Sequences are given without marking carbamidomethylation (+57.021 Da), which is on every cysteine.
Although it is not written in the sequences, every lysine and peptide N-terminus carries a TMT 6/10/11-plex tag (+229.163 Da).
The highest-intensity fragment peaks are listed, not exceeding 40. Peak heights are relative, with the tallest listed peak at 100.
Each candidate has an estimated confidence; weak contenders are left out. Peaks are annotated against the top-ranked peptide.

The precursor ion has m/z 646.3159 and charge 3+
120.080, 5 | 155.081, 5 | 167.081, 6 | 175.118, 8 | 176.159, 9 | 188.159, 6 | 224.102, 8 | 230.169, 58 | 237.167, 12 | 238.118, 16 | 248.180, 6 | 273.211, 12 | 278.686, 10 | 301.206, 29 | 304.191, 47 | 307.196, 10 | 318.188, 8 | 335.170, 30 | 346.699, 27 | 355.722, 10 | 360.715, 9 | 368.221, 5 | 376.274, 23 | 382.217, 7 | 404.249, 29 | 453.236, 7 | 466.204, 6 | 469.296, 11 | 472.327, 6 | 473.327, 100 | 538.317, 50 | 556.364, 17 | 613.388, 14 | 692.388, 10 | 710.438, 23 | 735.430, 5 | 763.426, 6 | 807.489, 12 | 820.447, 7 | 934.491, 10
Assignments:
- y1 +K, 376.274
- y2 +P, 473.327
- y2²⁺, 237.167
- y6²⁺, 453.236
- b1 +A, 301.206
- b3 +PA, 469.296
- y3-H3PO4, 556.364
- y3-H3PO4²⁺, 278.686
- y4-H3PO4, 613.388
- y4-H3PO4²⁺, 307.196
- y5-H3PO4, 710.438
- y5-H3PO4²⁺, 355.722
- y6-H3PO4, 807.489
- y6-H3PO4²⁺, 404.249
- b4-H3PO4, 538.317
- b6-H3PO4, 692.388
- b7-H3PO4, 763.426
- b8-H3PO4, 820.447
- b9-H3PO4, 934.491
- a1, 273.211
- PG internal, 155.081
- tag ion, 230.169
Top candidate: APAS(ph)PGAGNPPGT(ph)PK (very strong)
Modifications: phosphorylation on S4 and phosphorylation on T13
Molecular formula: C73[13C]8H133N19[15N]2O29P2
Precursor error: -0.2 ppm
Bond coverage: 5 of 14
From protein: Zinc finger protein 608 (ZNF608, Q9ULD9)
Species: Homo sapiens

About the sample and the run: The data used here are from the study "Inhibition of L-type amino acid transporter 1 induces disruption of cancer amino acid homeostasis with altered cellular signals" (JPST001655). Sampled organism(s): Homo sapiens. Sample details: material: biliary tract cancer cells; strain: KKU-055; time: 30 min; extract: Fe(III)-IMAC phosphopeptide enrichment. enzyme=trypsin. The instrument was Q Exactive.